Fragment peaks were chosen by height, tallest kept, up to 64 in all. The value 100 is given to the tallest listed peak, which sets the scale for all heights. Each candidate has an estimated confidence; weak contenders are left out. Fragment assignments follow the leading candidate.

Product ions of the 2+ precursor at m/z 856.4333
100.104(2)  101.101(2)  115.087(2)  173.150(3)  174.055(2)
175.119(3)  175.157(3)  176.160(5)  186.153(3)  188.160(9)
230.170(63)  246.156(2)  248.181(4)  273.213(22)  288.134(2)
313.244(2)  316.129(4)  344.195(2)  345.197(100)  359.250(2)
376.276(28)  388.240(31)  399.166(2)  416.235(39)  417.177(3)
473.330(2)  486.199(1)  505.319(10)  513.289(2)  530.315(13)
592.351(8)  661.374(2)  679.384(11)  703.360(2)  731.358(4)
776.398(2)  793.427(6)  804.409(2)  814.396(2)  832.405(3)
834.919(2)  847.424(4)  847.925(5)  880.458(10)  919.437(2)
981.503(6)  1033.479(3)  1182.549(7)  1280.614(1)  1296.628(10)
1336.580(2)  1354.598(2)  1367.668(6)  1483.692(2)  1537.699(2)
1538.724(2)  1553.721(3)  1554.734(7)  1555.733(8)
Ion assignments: 376.276 [y1], 505.319 [y2], 592.351 [y3], 679.384 [y4], 793.427 [y5], 880.458 [y6], 981.503 [y7], 1296.628 [y9], 1367.668 [y10], 345.197 [b1], 416.235 [b2], 513.289 [b3], 731.358 [b4], 832.405 [b5], 919.437 [b6], 1033.479 [b7], 1336.580 [b10], 359.250 [y1-NH3], 661.374 [y4-H2O], 776.398 [y5-NH3], 1182.549 [y8-NH3], 814.396 [b5-H2O], 388.240 [a2], 703.360 [a4], 804.409 [a5], 847.424 [parent-H2O^2+], 847.925 [parent-NH3^2+], 288.134 [internal PW[Dioxidation]-CO], 316.129 [internal PW[Dioxidation]], 399.166 [internal PW[Dioxidation]T-H2O], 417.177 [internal PW[Dioxidation]T], 230.170 [whole tag]
Peptide candidates:
1. [TMT6plex]-DAPW[Dioxidation]TSNSSEK[TMT6plex] | 0.90
Modifications: a TMT 6/10/11-plex tag on the N-terminus, dioxidation on W4 and a TMT 6/10/11-plex tag on K11; Chemical formula: C67[13C]8H116N16[15N]2O27; Error: +3.2 ppm; Explained intensity: 78%; Backbone bonds with an ion: 10 of 10; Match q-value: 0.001; From protein: Vigilin (Hdlbp, Q8VDJ3); Species: Mus musculus

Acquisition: Sample origin: Mus musculus. Sample conditions: strain: C57BL/6 background; material: tibialis anterior muscle; health: mixed: healthy and Duchenne muscular dystrophy models; time: 16 weeks of age; multiplexed genotypes: wild type, mdx, mdx52 (3 mice each); fraction: IEF fraction 36. The proteins were cleaved with trypsin. The measurements used Q Exactive as the mass spectrometer and HCD for fragmentation.